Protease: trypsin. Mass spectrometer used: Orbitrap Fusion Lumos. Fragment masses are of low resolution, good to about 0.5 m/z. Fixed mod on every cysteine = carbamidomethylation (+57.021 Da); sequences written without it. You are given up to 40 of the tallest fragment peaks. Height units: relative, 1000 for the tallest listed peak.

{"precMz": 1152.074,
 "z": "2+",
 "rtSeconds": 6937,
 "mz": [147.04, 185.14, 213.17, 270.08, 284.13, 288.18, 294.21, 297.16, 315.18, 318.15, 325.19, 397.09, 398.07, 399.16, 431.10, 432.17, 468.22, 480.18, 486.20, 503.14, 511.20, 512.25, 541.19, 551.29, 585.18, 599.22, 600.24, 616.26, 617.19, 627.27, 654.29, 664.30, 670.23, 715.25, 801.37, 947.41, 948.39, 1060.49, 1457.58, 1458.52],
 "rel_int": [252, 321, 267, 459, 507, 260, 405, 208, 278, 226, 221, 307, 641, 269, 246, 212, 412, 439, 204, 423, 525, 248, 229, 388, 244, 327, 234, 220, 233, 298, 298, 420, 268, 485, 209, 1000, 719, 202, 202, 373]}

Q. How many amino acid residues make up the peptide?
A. Length: 20 residues.

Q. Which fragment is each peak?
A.
- y1+, 147.04
- y2+, 294.21
- y3+, 480.18
- y4+, 551.29
- y5+, 664.30
- y8+, 947.41
- y9+, 1060.49
- y12+, 1457.58
- b2+, 213.17
- b3+, 270.08
- b7+, 715.25
- b6-NH3+, 627.27
- a2+, 185.14
- a6+, 616.26
- y8+ 13C, 948.39

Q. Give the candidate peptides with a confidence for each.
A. VIGMENAMPWNLPADLAWFK (confidence 99%)